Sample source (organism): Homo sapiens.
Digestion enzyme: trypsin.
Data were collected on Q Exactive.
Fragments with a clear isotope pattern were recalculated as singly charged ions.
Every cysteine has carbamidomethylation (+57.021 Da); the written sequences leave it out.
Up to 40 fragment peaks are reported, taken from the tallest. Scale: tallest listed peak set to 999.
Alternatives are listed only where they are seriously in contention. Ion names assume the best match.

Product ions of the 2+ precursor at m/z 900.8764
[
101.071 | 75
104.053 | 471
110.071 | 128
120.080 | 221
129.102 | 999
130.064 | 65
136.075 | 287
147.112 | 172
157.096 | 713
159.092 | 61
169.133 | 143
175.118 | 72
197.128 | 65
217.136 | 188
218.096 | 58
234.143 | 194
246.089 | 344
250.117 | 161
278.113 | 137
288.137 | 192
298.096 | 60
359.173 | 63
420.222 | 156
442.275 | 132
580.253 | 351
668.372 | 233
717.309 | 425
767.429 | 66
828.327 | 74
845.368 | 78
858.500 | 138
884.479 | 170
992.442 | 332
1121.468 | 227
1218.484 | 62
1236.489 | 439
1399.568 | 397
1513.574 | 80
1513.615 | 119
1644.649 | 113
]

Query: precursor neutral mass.
Taking the proton mass 1.00728 off the m/z and then multiplying by 2 gives 1799.738 Da.

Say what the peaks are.
101.071 (imm(Q)), 104.053 (imm(M)), 110.071 (imm(H)), 120.080 (imm(F)), 129.102 (a1), 136.075 (imm(Y)), 147.112 (y1), 157.096 (b1), 159.092 (imm(W)), 218.096 (int MN-CO), 234.143 (y2), 246.089 (int MN), 250.117 (int NY-CO), 278.113 (int NY), 288.137 (b2), 298.096 (int HC), 420.222 (y3), 580.253 (y4), 717.309 (y5), 845.368 (y6), 992.442 (y7), 1121.468 (y8), 1218.484 (y9-H2O), 1399.568 (y10), 1513.615 (y11), 1644.649 (y12)

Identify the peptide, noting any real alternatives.
1. [Carbamyl]-IMNYDEFQHCWSK, probability 90%